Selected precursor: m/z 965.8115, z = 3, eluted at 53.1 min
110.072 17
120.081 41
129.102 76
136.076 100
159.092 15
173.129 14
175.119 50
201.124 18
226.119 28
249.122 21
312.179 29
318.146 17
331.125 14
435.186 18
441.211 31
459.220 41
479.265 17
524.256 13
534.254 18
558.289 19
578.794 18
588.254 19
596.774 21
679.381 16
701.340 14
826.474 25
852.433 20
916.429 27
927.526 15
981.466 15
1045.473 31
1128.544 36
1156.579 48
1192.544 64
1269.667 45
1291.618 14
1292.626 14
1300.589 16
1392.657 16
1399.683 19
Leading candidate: KIGEGDLLTGGDLYATVFENTLM[Oxidation]EHR 99%
PTMs: oxidation on M23; Chemical formula: C126H199N33O43S; Theoretical neutral mass: 2894.4120 Da; Bond coverage: 13 of 25
Annotated peaks:
mz,ion
110.072,immonium H
120.081,immonium F
136.076,immonium Y
173.129,internal-TV-CO
175.119,y1
201.124,internal-TV
312.179,y2
331.125,internal-TGGD
524.256,y4-CH4SO
578.794,b12++
588.254,y4
596.774,y9++
701.340,y5
826.474,b8
852.433,b17++
916.429,y7
927.526,b9
1045.473,y8
1128.544,y9-CH4SO
1156.579,b12
1192.544,y9
1269.667,b13
1291.618,y10
1292.626,b24++
1392.657,y11

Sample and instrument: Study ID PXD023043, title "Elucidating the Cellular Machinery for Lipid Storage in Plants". The sample originates from Nicotiana benthamiana. Sample details: material: leaf GFP affinity capture eluate; extract: GFP-Trap pull-down, in-gel trypsin digest. Digestion: trypsin. Instrument of acquisition: Q Exactive.